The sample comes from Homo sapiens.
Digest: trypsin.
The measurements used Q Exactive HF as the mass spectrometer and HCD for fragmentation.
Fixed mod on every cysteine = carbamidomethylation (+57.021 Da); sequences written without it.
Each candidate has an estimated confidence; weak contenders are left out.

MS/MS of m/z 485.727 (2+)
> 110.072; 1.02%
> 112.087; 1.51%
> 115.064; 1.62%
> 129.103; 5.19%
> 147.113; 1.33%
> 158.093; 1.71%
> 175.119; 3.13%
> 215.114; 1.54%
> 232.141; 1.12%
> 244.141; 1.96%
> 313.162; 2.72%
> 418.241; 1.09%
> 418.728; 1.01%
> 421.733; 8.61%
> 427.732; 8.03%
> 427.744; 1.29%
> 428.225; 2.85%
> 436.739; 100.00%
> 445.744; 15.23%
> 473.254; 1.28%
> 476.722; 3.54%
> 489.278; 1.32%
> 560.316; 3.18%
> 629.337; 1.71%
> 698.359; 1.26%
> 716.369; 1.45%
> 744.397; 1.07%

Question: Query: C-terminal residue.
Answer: Arginine (R).

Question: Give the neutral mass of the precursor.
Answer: 969.439 Da, i.e. (m/z − 1.00728) × 2.

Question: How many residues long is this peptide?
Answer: 9 residues.

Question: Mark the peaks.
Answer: [(175.119, "y1"), (232.141, "y2"), (418.241, "y4"), (489.278, "y5"), (560.316, "y6"), (244.141, "b2"), (158.093, "y1-NH3"), (215.114, "y2-NH3"), (629.337, "y7-H3PO4"), (716.369, "y8-H3PO4"), (313.162, "b3-H3PO4"), (698.359, "b8-H3PO4"), (436.739, "parent-H3PO4^2"), (476.722, "parent-H2O^2"), (112.087, "R-NH3 immonium")]

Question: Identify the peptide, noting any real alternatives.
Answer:
* RSS[+79.9663]AASVGR [fairly confident, 95%]

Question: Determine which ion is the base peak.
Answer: That's parent-H3PO4^2 at m/z 436.739, in other words the whole peptide after loss of phosphoric acid.